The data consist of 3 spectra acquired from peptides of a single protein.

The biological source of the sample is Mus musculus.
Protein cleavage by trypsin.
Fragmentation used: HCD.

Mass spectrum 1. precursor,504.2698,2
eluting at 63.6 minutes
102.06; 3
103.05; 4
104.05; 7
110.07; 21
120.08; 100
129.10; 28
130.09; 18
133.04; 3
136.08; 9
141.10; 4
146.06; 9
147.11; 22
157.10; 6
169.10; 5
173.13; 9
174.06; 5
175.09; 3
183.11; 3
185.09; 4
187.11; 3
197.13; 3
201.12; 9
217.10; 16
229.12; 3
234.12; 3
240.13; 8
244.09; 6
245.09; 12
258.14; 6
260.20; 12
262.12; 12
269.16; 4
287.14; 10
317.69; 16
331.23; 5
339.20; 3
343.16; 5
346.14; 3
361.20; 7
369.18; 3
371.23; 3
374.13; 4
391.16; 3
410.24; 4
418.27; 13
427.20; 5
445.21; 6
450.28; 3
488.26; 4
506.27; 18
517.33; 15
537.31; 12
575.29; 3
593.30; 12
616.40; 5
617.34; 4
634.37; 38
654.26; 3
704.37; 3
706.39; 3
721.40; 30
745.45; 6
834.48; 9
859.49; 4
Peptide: (ac)-MISPSFRK
Confidence: 0.99
Alternatives: none in contention
Labelled peaks: immonium F (120.08), y5+ (634.37), y6+ (721.40), y1-H2O+ (129.10), y1+ (147.11), y1-NH3+ (130.09), y5++ (317.69), y4+ (537.31), b2+ (287.14), int. IS-CO (173.13), a1+ (146.06), y7+ (834.48), int. IS (201.12), y6++ (361.20), immonium M (104.05), int. SP-CO (157.10), b1+ (174.06), y5-NH3+ (617.34), int. PSFR (488.26), int. SP (185.09), y4++ (269.16), y6-NH3+ (704.37), y3+ (450.28), int. IS-H2O (183.11)
Further peaks fit a co-eluting peptide: FNEVVSALK, charge 2, m/z 503.78; its peaks: y2+ (260.20), b2+ (262.12), y3+ (331.23), b3+ (391.16), y4+ (418.27), y5+ (517.33), y6+ (616.40), y7+ (745.45), y8+ (859.49)

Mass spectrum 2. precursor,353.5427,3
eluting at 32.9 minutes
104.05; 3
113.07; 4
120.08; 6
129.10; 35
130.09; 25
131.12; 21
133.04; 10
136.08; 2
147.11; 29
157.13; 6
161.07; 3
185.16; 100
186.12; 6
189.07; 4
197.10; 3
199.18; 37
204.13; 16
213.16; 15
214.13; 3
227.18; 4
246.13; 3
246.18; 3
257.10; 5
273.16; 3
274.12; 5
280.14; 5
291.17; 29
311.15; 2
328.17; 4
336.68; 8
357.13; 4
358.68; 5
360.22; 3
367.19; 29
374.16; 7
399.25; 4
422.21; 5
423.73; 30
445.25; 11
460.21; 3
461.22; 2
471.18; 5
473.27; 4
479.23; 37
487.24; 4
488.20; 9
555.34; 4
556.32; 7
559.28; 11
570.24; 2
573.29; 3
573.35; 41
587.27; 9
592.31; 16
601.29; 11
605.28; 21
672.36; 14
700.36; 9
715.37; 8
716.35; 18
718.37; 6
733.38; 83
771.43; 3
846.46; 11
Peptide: LVLC(cam)GRNVK
Confidence: 0.99
Alternatives: none in contention
Labelled peaks: a2+ (185.16), y6+ (733.38), y5+ (573.35), y1-H2O+ (129.10), y7++ (423.73), y1+ (147.11), y6++ (367.19), y1-NH3+ (130.09), y6-NH3+ (716.35), b2+ (213.16), y7+ (846.46), immonium C(cam) (133.04), int. C(cam)GRN (488.20), y5-NH3+ (556.32), int. C(cam)GR (374.16), int. LC(cam) (274.12), y6-NH3++ (358.68), int. LC(cam)GR (487.24), y8++ (473.27), int. GRN (328.17), int. LC(cam)-CO (246.13), y2+ (246.18), int. GR (214.13), y3+ (360.22)
Further peaks fit a co-eluting peptide: LLGMSGK, charge 2, m/z 353.20; its peaks: y2+ (204.13), b2+ (227.18), y3+ (291.17), y4+ (422.21), y5+ (479.23), y6+ (592.31)

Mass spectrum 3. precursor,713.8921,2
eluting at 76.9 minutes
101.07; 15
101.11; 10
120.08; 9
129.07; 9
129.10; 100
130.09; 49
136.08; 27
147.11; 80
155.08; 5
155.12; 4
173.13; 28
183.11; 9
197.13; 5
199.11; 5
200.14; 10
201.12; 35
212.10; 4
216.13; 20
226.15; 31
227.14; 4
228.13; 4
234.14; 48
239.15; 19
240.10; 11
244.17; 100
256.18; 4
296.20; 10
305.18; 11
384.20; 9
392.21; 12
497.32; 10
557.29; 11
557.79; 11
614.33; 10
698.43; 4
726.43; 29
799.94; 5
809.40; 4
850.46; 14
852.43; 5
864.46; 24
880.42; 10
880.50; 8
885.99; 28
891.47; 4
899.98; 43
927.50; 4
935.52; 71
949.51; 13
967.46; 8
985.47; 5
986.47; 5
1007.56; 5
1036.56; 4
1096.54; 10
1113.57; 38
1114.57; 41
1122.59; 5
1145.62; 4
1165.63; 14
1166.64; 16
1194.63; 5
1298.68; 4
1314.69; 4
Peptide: ISIPFRSAYSASK
Confidence: 0.90
Alternatives: none in contention
Labelled peaks: y1-H2O+ (129.10), y1+ (147.11), y1-NH3+ (130.09), y2+ (234.14), y10+ M+1 (1114.57), y10+ (1113.57), b2+ (201.12), a2+ (173.13), immonium Y (136.08), y2-H2O+ (216.13), y4+ (392.21), y3+ (305.18), y10++ M+1 (557.79), y10++ (557.29), b3-H2O+ (296.20), immonium K (101.11), y10-NH3+ (1096.54), immonium F (120.08), b2-H2O+ (183.11), b10+ (1122.59)

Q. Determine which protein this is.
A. Dehydrogenase/reductase SDR family member 7B (Dhrs7b, Q99J47).

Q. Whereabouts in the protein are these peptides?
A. MISPSFRK (1-8), LVLCGRNVK (79-87), ISIPFRSAYSASK (197-209).

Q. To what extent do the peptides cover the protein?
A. Sequence coverage is 9% (30 of 323 residues).